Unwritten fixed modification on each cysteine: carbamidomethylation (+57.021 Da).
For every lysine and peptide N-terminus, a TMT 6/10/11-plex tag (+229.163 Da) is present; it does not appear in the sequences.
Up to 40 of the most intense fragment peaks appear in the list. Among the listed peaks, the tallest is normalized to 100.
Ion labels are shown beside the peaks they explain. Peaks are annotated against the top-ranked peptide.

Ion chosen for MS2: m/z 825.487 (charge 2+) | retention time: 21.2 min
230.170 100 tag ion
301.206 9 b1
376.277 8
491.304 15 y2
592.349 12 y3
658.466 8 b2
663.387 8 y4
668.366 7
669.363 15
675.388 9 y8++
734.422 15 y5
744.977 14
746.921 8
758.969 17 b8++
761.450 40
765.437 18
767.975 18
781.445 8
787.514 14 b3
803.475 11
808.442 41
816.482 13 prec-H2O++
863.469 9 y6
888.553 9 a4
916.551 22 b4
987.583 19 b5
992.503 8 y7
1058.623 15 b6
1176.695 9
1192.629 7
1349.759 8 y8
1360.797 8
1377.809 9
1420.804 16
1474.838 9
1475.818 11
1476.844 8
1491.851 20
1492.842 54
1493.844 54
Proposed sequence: AKEEAATKD (almost certain, 99%)
Modifications: only the fixed ones | Monoisotopic mass: 1648.9604 Da | Explained intensity: 44% | Protein's organism: Mus musculus | Measured neutral mass: 1648.959 Da | Order not shown by the fragments: none

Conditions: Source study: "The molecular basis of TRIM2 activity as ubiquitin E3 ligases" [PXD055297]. The study covers Homo sapiens and Mus musculus. Experimental condition: method: TMT isobaric labelling, high pH reversed-phase fractionation, nanoLC-MS/MS DDA; fraction: fraction 10. The protease here was trypsin. Fragmentation was done with HCD.